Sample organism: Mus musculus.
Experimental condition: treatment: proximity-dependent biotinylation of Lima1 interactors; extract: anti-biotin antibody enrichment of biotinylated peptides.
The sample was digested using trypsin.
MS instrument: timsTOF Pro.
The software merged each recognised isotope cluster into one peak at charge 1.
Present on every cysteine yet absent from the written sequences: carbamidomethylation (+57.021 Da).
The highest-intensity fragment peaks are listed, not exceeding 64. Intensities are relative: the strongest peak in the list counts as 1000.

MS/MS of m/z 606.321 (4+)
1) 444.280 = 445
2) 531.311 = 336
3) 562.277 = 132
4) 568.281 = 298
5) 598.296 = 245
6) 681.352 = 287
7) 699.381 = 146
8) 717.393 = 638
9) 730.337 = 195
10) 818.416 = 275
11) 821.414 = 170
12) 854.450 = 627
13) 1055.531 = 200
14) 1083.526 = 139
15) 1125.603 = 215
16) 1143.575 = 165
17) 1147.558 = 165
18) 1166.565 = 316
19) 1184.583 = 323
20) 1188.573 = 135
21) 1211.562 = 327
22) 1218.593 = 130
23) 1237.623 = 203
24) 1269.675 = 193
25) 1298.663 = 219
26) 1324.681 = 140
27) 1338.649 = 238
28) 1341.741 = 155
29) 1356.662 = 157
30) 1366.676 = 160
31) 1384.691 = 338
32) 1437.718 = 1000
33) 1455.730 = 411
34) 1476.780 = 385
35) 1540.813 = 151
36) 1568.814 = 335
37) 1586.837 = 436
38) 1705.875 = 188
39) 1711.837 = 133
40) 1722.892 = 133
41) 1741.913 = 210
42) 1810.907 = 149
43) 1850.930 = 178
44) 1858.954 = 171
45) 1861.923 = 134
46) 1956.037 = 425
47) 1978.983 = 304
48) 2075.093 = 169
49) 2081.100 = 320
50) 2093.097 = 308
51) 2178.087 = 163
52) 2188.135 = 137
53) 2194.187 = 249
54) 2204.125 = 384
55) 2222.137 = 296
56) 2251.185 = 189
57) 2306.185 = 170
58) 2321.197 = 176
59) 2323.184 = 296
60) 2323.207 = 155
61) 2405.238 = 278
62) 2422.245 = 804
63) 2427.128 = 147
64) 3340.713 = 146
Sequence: VTEHTLHQHTISALHWSPTVK [secure, 99%]
Modifications: none; Matched intensity: 64%; Cleavages seen: 16 of 20; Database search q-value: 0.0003; Protein match: Gem-associated protein 5 (Gemin5, Q8BX17); Residues: 102-122; Species: Mus musculus; Measured neutral mass: 2421.255 Da; Specificity: one end was not made by the enzyme; Residues the ladder does not order: T5-L6, P18-K21
Peak identities:
- 1437.72: b13-H2O
- 2422.25: prec
- 717.39: y6
- 854.45: y7
- 444.28: y4
- 1586.84: y14-H2O
- 1956.04: y17
- 1455.73: b13
- 1476.78: y13
- 2204.13: y19-H2O
- 1384.69: b12
- 531.31: y5
- 1568.81: b14
- 1184.58: b10
- 1166.57: b10-H2O
- 2093.10: y18
- 1978.98: b17
- 2222.14: y19
- 2323.18: y20
- 681.35: b6
- 818.42: b7
- 1125.60: y10
- 1741.91: y15
- 1055.53: a9
- 1705.88: b15
- 2306.19: y20-NH3
- 2075.09: y18-H2O
- 1366.68: b12-H2O
- 1540.81: a14
- 699.38: y6-H2O
- 1083.53: b9